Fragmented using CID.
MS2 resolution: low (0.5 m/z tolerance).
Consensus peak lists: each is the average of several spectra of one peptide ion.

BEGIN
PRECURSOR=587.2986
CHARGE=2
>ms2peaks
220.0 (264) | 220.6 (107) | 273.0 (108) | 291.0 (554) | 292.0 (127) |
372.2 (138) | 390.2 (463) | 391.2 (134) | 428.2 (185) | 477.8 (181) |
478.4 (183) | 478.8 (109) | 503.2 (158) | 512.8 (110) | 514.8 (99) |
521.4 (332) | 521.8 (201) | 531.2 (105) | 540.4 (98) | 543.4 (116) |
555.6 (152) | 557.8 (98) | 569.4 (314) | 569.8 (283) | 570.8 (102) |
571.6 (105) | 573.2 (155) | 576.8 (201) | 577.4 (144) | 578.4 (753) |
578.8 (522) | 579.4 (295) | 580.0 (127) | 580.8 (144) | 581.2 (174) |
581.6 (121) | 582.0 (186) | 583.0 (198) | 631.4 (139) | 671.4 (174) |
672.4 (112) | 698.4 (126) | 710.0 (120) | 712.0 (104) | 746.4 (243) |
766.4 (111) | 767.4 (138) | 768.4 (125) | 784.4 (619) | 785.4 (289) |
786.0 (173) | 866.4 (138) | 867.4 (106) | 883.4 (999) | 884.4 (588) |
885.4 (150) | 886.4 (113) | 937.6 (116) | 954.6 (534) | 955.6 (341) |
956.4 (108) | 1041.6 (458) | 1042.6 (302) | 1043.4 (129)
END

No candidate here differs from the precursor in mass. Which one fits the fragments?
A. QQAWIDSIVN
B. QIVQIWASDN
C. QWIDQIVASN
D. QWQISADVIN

C fits best. Matches (b and y ions) = 1 for A, 3 for B, 13 for C and 2 for D.

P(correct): 0.99
Assignments:
* 220.0 = y2
* 291.0 = y3
* 372.2 = y4-H2O
* 390.2 = y4
* 391.2 = y4 isotope
* 428.2 = b3
* 503.2 = y5
* 543.4 = b4
* 578.4 = precursor-H2O^2+
* 631.4 = y6
* 671.4 = b5
* 746.4 = y7
* 766.4 = b6-H2O
* 767.4 = b6-NH3
* 784.4 = b6
* 785.4 = b6 isotope
* 866.4 = b7-NH3
* 883.4 = b7
* 884.4 = b7 isotope
* 954.6 = b8
* 955.6 = b8 isotope
* 1041.6 = b9
* 1042.6 = b9 isotope